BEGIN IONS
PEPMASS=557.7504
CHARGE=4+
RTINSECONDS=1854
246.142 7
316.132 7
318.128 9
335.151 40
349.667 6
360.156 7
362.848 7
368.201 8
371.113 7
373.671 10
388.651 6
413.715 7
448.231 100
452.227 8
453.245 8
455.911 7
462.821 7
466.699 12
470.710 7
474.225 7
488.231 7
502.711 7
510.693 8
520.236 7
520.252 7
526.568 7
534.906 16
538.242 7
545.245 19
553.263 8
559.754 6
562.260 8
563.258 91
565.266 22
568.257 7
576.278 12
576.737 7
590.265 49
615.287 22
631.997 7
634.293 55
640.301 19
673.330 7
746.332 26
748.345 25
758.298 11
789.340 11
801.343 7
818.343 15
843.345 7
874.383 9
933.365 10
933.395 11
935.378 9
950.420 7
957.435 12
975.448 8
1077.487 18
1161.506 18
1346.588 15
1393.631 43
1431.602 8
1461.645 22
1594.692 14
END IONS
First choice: AKHDYMQTFGVDSNADIC(+57.02)R (high, 99%)
PTMs: carbamidomethylation on C18 | Chemical formula: C93H142N28O32S2 | Cleavages seen: 12 of 18 | Species: Caulobacter vibrioides | Order not shown by the fragments: A1-D4, F9-G10, V11-D12, C18-R19
Peak labels: y2-NH3 = 318.128 | y2 = 335.151 | b6++ = 373.671 | y3 = 448.231 | b4 = 452.227 | y8-H2O++ = 466.699 | y4-H2O = 545.245 | y4 = 563.258 | b10++ = 590.265 | b5 = 615.287 | y5 = 634.293 | b6 = 746.332 | y6 = 748.345 | b14-NH3++ = 789.340 | y7-NH3 = 818.343 | b7 = 874.383 | y8-NH3 = 933.365 | b8-H2O = 957.435 | b8 = 975.448 | b10-H2O = 1161.506 | b12 = 1393.631 | b14 = 1594.692

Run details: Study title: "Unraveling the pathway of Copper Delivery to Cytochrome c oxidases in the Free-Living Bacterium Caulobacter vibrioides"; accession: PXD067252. The biological material was derived from Caulobacter vibrioides NA1000. Recorded for this sample: strain: NA1000; material: whole cells. The peptides result from digestion with trypsin. Instrument | timsTOF Pro.